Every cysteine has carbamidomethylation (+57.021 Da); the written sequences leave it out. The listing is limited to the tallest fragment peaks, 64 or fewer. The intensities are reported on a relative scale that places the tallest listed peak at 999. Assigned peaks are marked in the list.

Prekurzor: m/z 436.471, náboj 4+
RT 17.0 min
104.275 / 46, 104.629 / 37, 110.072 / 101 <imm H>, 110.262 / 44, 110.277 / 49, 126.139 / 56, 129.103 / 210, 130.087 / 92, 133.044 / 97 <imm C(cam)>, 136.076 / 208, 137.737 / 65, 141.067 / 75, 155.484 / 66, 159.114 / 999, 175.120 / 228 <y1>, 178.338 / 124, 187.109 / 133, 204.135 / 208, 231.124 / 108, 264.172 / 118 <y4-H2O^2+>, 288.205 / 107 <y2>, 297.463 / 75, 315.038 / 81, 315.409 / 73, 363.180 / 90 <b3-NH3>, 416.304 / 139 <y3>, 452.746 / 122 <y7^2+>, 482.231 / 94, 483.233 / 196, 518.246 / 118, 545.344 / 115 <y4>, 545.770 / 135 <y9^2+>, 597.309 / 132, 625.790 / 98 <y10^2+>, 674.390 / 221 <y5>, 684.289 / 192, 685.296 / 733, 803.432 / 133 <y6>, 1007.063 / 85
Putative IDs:
#1 KHNLCGETEEEKIR	99%
Modifications: only the fixed ones
Chemical formula: C71H119N23O26S
Theoretical neutral mass: 1741.8417 Da
Matched intensity: 28%
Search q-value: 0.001
Measured neutral mass: 1741.855 Da
Order not shown by the fragments: K1-L4, G6-E7

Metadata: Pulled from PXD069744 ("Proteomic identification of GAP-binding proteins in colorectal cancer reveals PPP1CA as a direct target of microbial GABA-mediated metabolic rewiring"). The sample was obtained from Homo sapiens. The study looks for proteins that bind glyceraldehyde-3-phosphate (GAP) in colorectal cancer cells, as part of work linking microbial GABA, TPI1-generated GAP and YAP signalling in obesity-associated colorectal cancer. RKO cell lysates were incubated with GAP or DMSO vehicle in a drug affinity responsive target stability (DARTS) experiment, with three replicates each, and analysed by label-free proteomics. The sample was digested using trypsin. Recorded with HCD fragmentation (instrument: Orbitrap Fusion Lumos).